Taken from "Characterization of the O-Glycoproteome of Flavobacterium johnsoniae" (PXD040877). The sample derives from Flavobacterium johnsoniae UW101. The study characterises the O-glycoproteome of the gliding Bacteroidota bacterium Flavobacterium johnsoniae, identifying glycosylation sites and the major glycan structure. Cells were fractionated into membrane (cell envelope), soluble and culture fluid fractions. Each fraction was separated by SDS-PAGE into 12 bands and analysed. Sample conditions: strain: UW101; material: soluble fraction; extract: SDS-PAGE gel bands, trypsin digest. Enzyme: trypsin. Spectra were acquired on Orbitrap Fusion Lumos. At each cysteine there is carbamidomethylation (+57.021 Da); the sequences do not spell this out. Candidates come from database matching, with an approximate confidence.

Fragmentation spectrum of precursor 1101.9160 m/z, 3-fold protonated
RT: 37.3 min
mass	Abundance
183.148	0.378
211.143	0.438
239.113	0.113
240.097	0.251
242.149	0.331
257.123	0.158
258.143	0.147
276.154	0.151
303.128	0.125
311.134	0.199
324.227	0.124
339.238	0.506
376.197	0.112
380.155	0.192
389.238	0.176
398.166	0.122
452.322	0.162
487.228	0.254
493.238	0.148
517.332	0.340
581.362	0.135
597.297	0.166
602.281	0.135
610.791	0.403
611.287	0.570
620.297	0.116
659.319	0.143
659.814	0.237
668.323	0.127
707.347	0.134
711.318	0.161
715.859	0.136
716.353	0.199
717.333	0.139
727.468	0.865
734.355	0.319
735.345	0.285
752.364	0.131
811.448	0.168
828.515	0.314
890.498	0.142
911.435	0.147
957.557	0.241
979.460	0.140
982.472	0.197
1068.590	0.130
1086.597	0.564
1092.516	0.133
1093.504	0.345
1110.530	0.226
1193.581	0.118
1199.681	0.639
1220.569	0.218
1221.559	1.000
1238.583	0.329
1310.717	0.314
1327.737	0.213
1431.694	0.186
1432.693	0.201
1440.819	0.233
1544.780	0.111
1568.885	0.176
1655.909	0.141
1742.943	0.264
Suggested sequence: QQASISHPFNQPLLSSGALQIEETPIKIEK, 0.99
Theoretical neutral mass: 3302.7511 Da
Precursor mass error: -7.5 ppm
Explained intensity: 88%
Bonds covered: 18 of 29
Species: Flavobacterium johnsoniae
Neutral mass: 3302.726 Da
Order not shown by the fragments: A3-H7, P8-N10, G17-A18, P25-I26, E29-K30
Annotated peaks: [(1221.559, "b11-NH3"), (727.468, "y6"), (1199.681, "y10"), (611.287, "b11-NH3++"), (1086.597, "y9"), (339.238, "int PIK"), (211.143, "int PL"), (610.791, "b11-H2O++"), (183.148, "int PL-CO"), (1093.504, "b10-NH3"), (517.332, "y4"), (242.149, "int LQ"), (1238.583, "b11"), (734.355, "b7-H2O"), (1310.717, "y11-NH3"), (828.515, "y7"), (735.345, "b7-NH3"), (1742.943, "y16"), (487.228, "int PFNQ"), (240.097, "b2-NH3"), (957.557, "y8"), (659.814, "b12-NH3++"), (1440.819, "y12"), (1110.530, "b10"), (1220.569, "b11-H2O"), (1327.737, "y11"), (1432.693, "b13-NH3 M+1"), (311.134, "b3-NH3"), (716.353, "b13-NH3++"), (1431.694, "b13-NH3"), (389.238, "y3"), (1568.885, "y14"), (597.297, "b6-H2O"), (452.322, "int PIKI"), (257.123, "b2"), (276.154, "y2"), (258.143, "y2-H2O"), (659.319, "b12-H2O++"), (1655.909, "y15"), (979.460, "b9-NH3"), (715.859, "b13-H2O++"), (581.362, "int PIKIE"), (1092.516, "b10-H2O"), (752.364, "b7"), (1068.590, "y9-H2O"), (668.323, "b12++"), (303.128, "int SSGA"), (324.227, "int PLL"), (398.166, "b4-NH3"), (239.113, "b2-H2O"), (1544.780, "b14-NH3")]